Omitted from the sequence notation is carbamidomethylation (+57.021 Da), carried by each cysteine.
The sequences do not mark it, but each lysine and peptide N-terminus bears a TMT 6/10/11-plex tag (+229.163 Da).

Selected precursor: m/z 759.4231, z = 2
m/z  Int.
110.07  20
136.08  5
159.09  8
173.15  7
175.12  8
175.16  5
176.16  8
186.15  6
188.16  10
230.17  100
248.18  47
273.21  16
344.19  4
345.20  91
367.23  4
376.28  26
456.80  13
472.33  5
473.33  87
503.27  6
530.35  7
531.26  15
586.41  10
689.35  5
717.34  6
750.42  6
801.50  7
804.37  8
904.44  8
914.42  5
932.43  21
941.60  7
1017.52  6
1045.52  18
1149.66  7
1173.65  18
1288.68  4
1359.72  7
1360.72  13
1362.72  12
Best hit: N(+0.98)GEWSQLPK (very strong)
Mods: deamidation on N1
Chemical formula: C63[13C]8H110N14[15N]2O20
Precursor mass error: +1.7 ppm
Matched intensity: 67%
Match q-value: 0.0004
Order not shown by the fragments: G2-E3
Explained peaks: 159.09 = imm W | 230.17 = intact tag | 345.20 = b1+ | 376.28 = y1+ | 473.33 = y2+ | 503.27 = a3+ | 531.26 = b3+ | 586.41 = y3+ | 689.35 = a4+ | 717.34 = b4+ | 750.42 = prec-H2O++ | 801.50 = y5+ | 804.37 = b5+ | 904.44 = a6+ | 914.42 = b6-H2O+ | 932.43 = b6+ | 1017.52 = a7+ | 1045.52 = b7+ | 1173.65 = y8+

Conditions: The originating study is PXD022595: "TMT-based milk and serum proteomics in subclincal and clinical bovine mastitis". Sample from Bos taurus. Sample conditions: material: serum. Proteins were subjected to digestion with trypsin. Acquired on Q Exactive.